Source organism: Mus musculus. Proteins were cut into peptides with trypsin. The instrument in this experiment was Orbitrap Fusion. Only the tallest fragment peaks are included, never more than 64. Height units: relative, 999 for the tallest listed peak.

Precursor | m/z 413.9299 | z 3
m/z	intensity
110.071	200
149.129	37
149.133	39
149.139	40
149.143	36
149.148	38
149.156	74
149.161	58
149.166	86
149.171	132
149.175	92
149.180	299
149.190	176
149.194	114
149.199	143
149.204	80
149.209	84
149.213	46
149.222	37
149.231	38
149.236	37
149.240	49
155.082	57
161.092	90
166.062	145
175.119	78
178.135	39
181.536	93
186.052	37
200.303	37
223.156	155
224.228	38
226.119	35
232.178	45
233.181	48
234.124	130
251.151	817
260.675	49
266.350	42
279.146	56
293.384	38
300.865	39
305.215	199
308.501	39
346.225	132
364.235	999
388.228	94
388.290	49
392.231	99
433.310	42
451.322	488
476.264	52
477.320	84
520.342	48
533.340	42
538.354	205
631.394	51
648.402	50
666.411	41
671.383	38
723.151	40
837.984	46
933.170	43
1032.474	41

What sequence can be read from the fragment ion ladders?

Precursor m/z 413.9299, charge 3+, neutral mass 1238.768 Da.

Here is the y series, read from the C-terminus and starting from water plus a proton (19.018):
y1 451.322: +432.304 = K(+304.21)
y2 538.354: +87.032 = S
y? 666.411: +128.057 = a gap consistent with Q, or A + G
How far from the last y ion to MH+? 573.36 = a gap (residues unknown)

The b series is read from the N-terminus and starts from a proton (1.007):
b2 251.151: +250.144 = a gap consistent with H + L/I
b3 364.235: +113.084 = L/I
b4 477.320: +113.085 = L/I
b6 631.394: +154.074 = a gap consistent with G + P
Final b -> MH+ less water: 590.37 = a gap (residues unknown)

Across the two ladders, b 477.320 to the complement of y 666.411: 97.05 = P
Across the two ladders, b 631.394 to the complement of y 666.411: 57.02 = G
Across the two ladders, b 631.394 to the complement of y 538.354: 71.03 = A

Result: [250.144]LLPGASK(tmtpro), incomplete where a mass is shown. L is written for L/I.

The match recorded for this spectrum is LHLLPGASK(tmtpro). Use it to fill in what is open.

250.144: LH, 250.143 by calculation
Peptide mass: 1238.767 Da (calculated).

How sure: near certain, 99%
Annotation: 451.322 [y1]; 538.354 [y2]; 666.411 [y4]; 251.151 [b2]; 364.235 [b3]; 477.320 [b4]; 631.394 [b6]; 433.310 [y1-H2O]; 520.342 [y2-H2O]; 260.675 [y2-H2O²⁺]; 648.402 [y4-H2O]; 346.225 [b3-H2O]; 223.156 [a2]; 155.082 [int PG]; 226.119 [int PGA]; 110.071 [imm(H)]; 305.215 [whole tag]